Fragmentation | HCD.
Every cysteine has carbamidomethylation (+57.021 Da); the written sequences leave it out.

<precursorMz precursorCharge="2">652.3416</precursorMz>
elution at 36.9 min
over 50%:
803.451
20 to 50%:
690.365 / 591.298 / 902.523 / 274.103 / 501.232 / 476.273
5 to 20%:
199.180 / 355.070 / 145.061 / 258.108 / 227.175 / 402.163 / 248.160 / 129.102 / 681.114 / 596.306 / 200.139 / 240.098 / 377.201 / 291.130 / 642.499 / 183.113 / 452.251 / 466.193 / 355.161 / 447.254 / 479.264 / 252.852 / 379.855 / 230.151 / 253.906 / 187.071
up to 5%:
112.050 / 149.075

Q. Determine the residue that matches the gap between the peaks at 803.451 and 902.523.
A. The observed gap, 99.072, agrees with the residue mass of valine (V), 99.068.

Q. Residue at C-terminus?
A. K, that is, lysine.

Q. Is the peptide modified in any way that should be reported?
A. Negative.

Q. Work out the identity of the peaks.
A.
y1-H2O+	129.102
b2+	145.061
internal-GE	187.071
y2-H2O+	230.151
internal-EQ-H2O	240.098
y2+	248.160
internal-EQ	258.108
b3+	274.103
y3+	377.201
b4+	402.163
y4+	476.273
b5+	501.232
y5+	591.298
b6-H2O+	596.306
y6+	690.365
y7+	803.451
y8+	902.523

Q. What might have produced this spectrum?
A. {"SGEQVLVDVETK": "secure, 99%"}

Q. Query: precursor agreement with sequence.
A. The calculated m/z equals 652.3406; accordingly, the error equals +1.5 ppm.

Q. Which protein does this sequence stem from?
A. Small ribosomal subunit protein mS25 (MRPS25, P82663), residues 82 to 93.